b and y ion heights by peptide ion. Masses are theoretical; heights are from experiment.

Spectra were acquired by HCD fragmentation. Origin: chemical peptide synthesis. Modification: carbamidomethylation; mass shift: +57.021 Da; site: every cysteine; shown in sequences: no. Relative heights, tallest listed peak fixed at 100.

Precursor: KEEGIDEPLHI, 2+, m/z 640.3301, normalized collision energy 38
132.102,1 = y1; 258.145,9 = b2; 269.161,100 = y2; 279.150,3 = b5++; 382.245,4 = y3;
387.187,7 = b3; 444.209,2 = b4; 479.298,28 = y4; 557.293,8 = b5; 574.783,1 = b10++;
608.340,5 = y5; 672.320,12 = b6; 723.367,7 = y6; 801.362,18 = b7; 836.451,2 = y7;
893.473,6 = y8; 898.415,3 = b8; 1011.499,14 = b9; 1022.515,6 = y9; 1151.558,4 = y10

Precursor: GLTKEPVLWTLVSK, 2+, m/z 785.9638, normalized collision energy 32
147.113,9 = y1; 171.113,19 = b2; 234.145,38 = y2; 272.160,13 = b3; 333.213,18 = y3;
400.255,10 = b4; 419.755,2 = b8++; 446.297,14 = y4; 473.292,1 = y8++; 512.795,4 = b9++;
521.818,4 = y9++; 529.298,65 = b5; 547.345,23 = y5; 563.319,7 = b10++; 586.340,1 = y10++;
619.861,1 = b11++; 626.351,2 = b6; 650.387,10 = y11++; 669.395,1 = b12++; 700.911,7 = y12++;
725.419,8 = b7; 733.424,19 = y6; 757.453,2 = y13++; 838.503,15 = b8; 846.508,14 = y7;
945.577,4 = y8; 1024.583,9 = b9; 1042.630,100 = y9; 1125.630,6 = b10; 1171.672,30 = y10;
1238.714,4 = b11; 1299.767,7 = y11; 1337.783,3 = b12; 1400.815,3 = y12; 1424.815,1 = b13

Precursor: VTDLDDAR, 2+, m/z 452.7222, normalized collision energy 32
175.119,12 = y1; 201.123,30 = b2; 246.156,73 = y2; 295.151,1 = y5++; 316.150,7 = b3;
361.183,21 = y3; 403.188,1 = y7++; 429.234,1 = b4; 476.210,21 = y4; 589.294,48 = y5;
704.321,100 = y6; 805.369,65 = y7

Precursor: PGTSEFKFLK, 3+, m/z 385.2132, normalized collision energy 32
147.113,100 = y1; 155.081,20 = b2; 204.136,4 = y3++; 256.129,19 = b3; 260.197,22 = y2;
341.718,18 = y5++; 343.161,9 = b4; 407.265,38 = y3; 449.755,14 = y7++; 472.204,16 = b5;
500.279,14 = y8++; 528.790,21 = y9++; 535.360,18 = y4; 619.272,5 = b6; 682.429,23 = y5;
747.367,5 = b7; 811.471,5 = y6; 898.503,16 = y7

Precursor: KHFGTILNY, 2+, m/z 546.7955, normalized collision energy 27
182.081,63 = y1; 266.161,17 = b2; 296.124,65 = y2; 342.695,6 = b6++; 399.237,20 = b7++;
409.208,13 = y3; 413.230,14 = b3; 456.259,48 = b8++; 522.292,4 = y4; 571.299,6 = b5;
684.383,40 = b6; 797.467,100 = b7; 827.430,7 = y7; 911.510,36 = b8

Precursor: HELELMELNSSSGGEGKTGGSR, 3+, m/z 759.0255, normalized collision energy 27
175.119,6 = y1; 267.109,42 = b2; 376.194,6 = y4; 380.193,7 = b3; 453.225,5 = y10++;
477.242,9 = y5; 496.741,11 = y11++; 498.247,7 = b8++; 509.235,11 = b4; 540.257,7 = y12++;
583.773,11 = y13++; 598.784,11 = b10++; 622.320,19 = b5; 640.795,10 = y14++; 662.358,8 = y7;
697.337,13 = y15++; 753.360,100 = b6; 761.858,14 = y16++; 827.378,20 = y17++; 848.422,9 = y9;
882.403,24 = b7; 883.921,18 = y18++; 905.444,13 = y10; 948.442,19 = y19++; 992.476,16 = y11;
995.487,11 = b8; 1004.984,62 = y20++; 1069.505,28 = y21++; 1079.508,12 = y12; 1166.540,14 = y13;
1280.583,8 = y14

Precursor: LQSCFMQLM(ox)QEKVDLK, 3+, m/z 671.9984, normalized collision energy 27
147.113,11 = y1; 242.150,49 = b2; 260.197,42 = y2; 301.697,1 = y5++; 329.182,6 = b3;
366.219,1 = y6++; 375.224,9 = y3; 474.292,4 = y4; 489.213,1 = b4; 503.766,2 = y8++;
560.308,4 = y9++; 602.387,5 = y5; 624.337,6 = y10++; 636.281,1 = b5; 689.857,13 = y11++;
731.430,2 = y6; 763.391,15 = y12++; 767.321,3 = b6; 820.386,1 = b13++; 843.407,15 = y13++;
859.488,4 = y7; 877.899,6 = b14++; 886.923,100 = y14++; 895.380,1 = b7; 934.441,1 = b15++;
950.952,4 = y15++; 1006.524,6 = y8; 1119.608,4 = y9; 1247.666,4 = y10; 1378.707,2 = y11;
1525.775,1 = y12

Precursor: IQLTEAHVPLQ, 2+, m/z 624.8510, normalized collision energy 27
147.076,32 = y1; 242.150,100 = b2; 260.160,6 = y2; 355.234,15 = b3; 357.213,42 = y3;
397.214,1 = y7++; 446.748,3 = b8++; 447.738,1 = y8++; 456.282,10 = y4; 495.274,4 = b9++;
504.280,2 = y9++; 551.816,3 = b10++; 568.309,8 = y10++; 585.324,1 = b5; 593.341,5 = y5;
656.361,1 = b6; 664.378,8 = y6; 793.420,16 = y7; 892.489,22 = b8; 894.468,25 = y8;
989.541,6 = b9; 1007.552,55 = y9; 1102.625,12 = b10; 1135.611,3 = y10

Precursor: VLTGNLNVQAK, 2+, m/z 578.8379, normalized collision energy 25
147.113,5 = y1; 213.160,61 = b2; 218.150,10 = y2; 314.207,12 = b3; 346.208,10 = y3;
371.229,1 = b4; 393.727,2 = y7++; 422.238,2 = y8++; 445.277,7 = y4; 472.762,47 = y9++;
485.272,2 = b5; 529.304,18 = y10++; 559.320,20 = y5; 598.356,2 = b6; 672.404,11 = y6;
712.399,1 = b7; 786.447,10 = y7; 811.467,1 = b8; 843.468,31 = y8; 939.526,1 = b9;
944.516,100 = y9; 1010.563,1 = b10; 1057.600,4 = y10

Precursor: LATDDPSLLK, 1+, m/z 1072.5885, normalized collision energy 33
147.113,6 = y1; 185.128,7 = b2; 260.197,14 = y2; 286.176,3 = b3; 373.281,10 = y3;
401.203,4 = b4; 460.313,8 = y4; 516.230,15 = b5; 557.366,100 = y5; 613.283,2 = b6;
672.393,8 = y6; 700.315,12 = b7; 787.420,2 = y7; 813.399,9 = b8; 888.467,4 = y8;
926.483,2 = b9; 959.504,1 = y9